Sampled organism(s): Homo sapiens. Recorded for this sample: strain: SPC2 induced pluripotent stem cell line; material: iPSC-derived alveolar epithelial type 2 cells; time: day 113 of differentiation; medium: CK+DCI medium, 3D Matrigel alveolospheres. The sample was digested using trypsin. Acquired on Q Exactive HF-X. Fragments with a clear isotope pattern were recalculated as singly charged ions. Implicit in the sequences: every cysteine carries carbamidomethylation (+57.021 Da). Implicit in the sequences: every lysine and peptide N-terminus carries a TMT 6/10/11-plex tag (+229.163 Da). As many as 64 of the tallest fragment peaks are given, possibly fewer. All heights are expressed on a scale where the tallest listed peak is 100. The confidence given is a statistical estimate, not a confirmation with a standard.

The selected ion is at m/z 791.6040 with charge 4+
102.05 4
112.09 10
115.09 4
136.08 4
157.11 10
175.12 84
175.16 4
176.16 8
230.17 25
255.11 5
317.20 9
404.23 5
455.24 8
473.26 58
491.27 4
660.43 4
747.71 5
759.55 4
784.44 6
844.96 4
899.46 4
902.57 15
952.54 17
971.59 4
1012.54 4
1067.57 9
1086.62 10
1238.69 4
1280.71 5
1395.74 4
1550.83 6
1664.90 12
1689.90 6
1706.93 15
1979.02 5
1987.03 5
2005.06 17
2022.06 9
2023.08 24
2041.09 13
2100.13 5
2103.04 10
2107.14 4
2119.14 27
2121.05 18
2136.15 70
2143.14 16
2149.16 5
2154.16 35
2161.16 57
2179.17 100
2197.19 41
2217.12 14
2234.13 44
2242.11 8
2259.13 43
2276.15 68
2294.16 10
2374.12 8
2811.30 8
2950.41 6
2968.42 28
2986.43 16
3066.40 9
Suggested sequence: KSLDS[+79.9663]DESEDEEDDY[+79.9663]QQKR
Posterior probability: 55%
Competing matches: KSLDS[+79.9663]DES[+79.9663]EDEEDDYQQKR - 20%; KSLDSDES[+79.9663]EDEEDDY[+79.9663]QQKR - 10%
From protein: 28 kDa heat- and acid-stable phosphoprotein (PDAP1, Q13442)
Fragment annotation for the first candidate:
102.05 4 imm(E)
112.09 10 imm(R-NH3)
115.09 4 ?
136.08 4 imm(Y)
157.11 10 y1-H2O
175.12 84 y1
175.16 4 ?
176.16 8 ?
230.17 25 whole tag
255.11 5 ?
317.20 9 ?
404.23 5 ?
455.24 8 ?
473.26 58 ?
491.27 4 ?
660.43 4 y3
747.71 5 ?
759.55 4 a3
784.44 6 ?
844.96 4 ?
899.46 4 ?
902.57 15 b4
952.54 17 ?
971.59 4 b5-H3PO4
1012.54 4 ?
1067.57 9 ?
1086.62 10 b6-H3PO4
1238.69 4 ?
1280.71 5 ?
1395.74 4 ?
1550.83 6 ?
1664.90 12 ?
1689.90 6 ?
1706.93 15 ?
1979.02 5 ?
1987.03 5 ?
2005.06 17 ?
2022.06 9 ?
2023.08 24 ?
2041.09 13 ?
2100.13 5 ?
2103.04 10 ?
2107.14 4 ?
2119.14 27 ?
2121.05 18 ?
2136.15 70 ?
2143.14 16 ?
2149.16 5 ?
2154.16 35 ?
2161.16 57 ?
2179.17 100 ?
2197.19 41 ?
2217.12 14 ?
2234.13 44 ?
2242.11 8 ?
2259.13 43 ?
2276.15 68 ?
2294.16 10 ?
2374.12 8 ?
2811.30 8 ?
2950.41 6 ?
2968.42 28 ?
2986.43 16 ?
3066.40 9 ?